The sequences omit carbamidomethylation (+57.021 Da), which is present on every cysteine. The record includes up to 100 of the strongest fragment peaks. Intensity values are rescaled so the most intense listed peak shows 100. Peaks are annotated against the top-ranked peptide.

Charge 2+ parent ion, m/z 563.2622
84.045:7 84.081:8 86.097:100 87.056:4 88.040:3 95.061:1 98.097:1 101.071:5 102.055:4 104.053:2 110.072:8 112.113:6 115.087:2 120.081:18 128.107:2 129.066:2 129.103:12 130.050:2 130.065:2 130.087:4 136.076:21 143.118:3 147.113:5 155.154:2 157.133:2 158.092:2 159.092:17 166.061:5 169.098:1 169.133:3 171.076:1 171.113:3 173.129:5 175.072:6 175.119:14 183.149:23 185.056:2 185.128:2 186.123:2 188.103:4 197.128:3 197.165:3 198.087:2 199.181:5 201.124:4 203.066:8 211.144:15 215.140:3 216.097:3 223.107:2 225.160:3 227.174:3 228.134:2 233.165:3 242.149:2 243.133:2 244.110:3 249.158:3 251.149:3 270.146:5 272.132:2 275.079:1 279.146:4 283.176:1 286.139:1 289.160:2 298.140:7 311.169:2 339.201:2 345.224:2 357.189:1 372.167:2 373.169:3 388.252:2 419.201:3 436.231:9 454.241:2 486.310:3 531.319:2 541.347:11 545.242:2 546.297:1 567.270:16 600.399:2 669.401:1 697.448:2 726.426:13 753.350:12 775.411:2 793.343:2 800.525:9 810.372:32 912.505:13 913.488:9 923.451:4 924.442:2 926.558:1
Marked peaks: 175.119 [y(1)]; 289.160 [y(2)]; 436.231 [y(3)]; 567.270 [y(4)]; 753.350 [y(5)]; 810.372 [y(6)]; 923.451 [y(7)]; 203.066 [b(2)]; 373.169 [b(4)]; 158.092 [y(1)-NH3]; 272.132 [y(2)-NH3]; 419.201 [y(3)-NH3]; 793.343 [y(6)-NH3]; 185.056 [b(2)-H2O]; 298.140 [b(3)-H2O]; 88.040 [a(1)]; 175.072 [a(2)]; 143.118 [int(LG-CO)]; 171.113 [int(LG)]; 173.129 [int(SL-CO)]; 201.124 [int(SL)]; 244.110 [int(GW)]; 357.189 [int(LGW)]; 86.097 [immonium L/I]; 87.056 [immonium N]; 104.053 [immonium M]; 120.081 [immonium F]; 159.092 [immonium W]
What it could be:
* DSLGWMFNR: firm, 99%
PTMs: none; Elemental formula: C50H72N14O14S; Calculated mass: 1124.5073 Da; Error: +2.2 ppm; Share of listed intensity explained: 50%; Bond coverage: 7 of 8; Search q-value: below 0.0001; Order taken from the database: D1-S2

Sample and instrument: Species listed for the study: Homo sapiens and Mus musculus. Protease used: trypsin. Acquired on Q Exactive with HCD.